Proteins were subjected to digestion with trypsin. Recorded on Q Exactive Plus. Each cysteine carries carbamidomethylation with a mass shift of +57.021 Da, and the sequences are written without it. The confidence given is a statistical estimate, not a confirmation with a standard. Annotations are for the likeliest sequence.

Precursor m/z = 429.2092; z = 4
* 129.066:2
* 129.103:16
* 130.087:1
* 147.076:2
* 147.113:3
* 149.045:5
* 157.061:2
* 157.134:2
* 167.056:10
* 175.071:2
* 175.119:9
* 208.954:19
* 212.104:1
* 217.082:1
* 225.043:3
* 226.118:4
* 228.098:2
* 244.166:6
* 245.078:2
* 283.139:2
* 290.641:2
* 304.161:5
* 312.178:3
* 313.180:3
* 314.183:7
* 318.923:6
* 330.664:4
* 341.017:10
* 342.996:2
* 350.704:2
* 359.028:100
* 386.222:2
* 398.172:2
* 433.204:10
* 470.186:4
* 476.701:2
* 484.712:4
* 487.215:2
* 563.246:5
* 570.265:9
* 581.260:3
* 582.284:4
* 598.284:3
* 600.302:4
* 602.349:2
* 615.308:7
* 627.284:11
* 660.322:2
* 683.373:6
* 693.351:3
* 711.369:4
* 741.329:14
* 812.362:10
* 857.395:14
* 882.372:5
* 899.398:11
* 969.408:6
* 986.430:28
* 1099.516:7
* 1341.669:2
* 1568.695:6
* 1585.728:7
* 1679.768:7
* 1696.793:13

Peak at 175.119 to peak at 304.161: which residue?
The gap amounts to 129.042; the matching residue is glutamate (E) at residue mass 129.043.

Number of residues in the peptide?
Length: 15 residues.

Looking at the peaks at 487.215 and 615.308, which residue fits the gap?
Here the gap is 128.093, a match for lysine (K) with its residue mass of 128.095.

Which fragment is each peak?
175.119 y1, 304.161 y2, 433.204 y3, 570.265 y4, 627.284 y5, 741.329 y6, 812.362 y7, 899.398 y8, 986.430 y9, 1099.516 y10, 1585.728 y14, 487.215 b4, 615.308 b5, 398.172 y7-NH3++, 882.372 y8-NH3, 969.408 y9-NH3, 484.712 y9-H2O++, 1568.695 y14-NH3, 226.118 b2-H2O, 470.186 b4-NH3, 598.284 b5-NH3, 711.369 b6-NH3

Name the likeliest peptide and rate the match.
* KDENKLSSANGHEER - 99%

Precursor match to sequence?
Calculated m/z 429.2092 implies an error of -0.1 ppm.

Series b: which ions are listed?
b4 and b5.